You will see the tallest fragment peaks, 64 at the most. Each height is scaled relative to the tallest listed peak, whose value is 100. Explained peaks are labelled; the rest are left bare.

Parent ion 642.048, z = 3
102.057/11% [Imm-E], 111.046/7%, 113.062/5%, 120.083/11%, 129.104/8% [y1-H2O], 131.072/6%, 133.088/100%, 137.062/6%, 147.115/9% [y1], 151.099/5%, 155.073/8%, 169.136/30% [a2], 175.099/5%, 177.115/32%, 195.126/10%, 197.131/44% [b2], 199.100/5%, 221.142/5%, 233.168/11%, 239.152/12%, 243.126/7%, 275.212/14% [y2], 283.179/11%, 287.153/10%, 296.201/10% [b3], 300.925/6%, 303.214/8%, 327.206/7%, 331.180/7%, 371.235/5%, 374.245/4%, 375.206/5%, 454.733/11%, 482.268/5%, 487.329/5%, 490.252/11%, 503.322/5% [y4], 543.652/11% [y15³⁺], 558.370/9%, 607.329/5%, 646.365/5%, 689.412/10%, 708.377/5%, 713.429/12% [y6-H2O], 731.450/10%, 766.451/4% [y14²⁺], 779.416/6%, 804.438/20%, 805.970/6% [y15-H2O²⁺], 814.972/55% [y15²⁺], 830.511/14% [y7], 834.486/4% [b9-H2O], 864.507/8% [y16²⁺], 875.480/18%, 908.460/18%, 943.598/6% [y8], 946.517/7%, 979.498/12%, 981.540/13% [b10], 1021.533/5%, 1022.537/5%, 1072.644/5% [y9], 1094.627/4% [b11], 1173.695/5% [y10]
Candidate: VPVPTGSLTELVT(fo)VLDKK
Estimated confidence: high, 85%
PTMs: formylation on T13 | Formula: C87H150N20O28 | Calculated monoisotopic mass: 1923.0928 Da | Explained intensity: 37% | Bonds covered: 10 of 17 | Stretches of unproven order: V1-P2, T5-L8, V12-V14, L15-D16

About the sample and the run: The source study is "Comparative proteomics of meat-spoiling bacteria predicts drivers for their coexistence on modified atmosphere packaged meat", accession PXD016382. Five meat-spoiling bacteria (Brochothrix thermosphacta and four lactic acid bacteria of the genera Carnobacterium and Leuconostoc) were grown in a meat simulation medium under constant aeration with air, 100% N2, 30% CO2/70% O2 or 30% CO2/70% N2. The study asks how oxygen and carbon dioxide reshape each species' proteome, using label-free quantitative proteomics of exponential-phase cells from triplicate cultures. Digestion: trypsin. Run on Q Exactive HF-X, fragmented with HCD.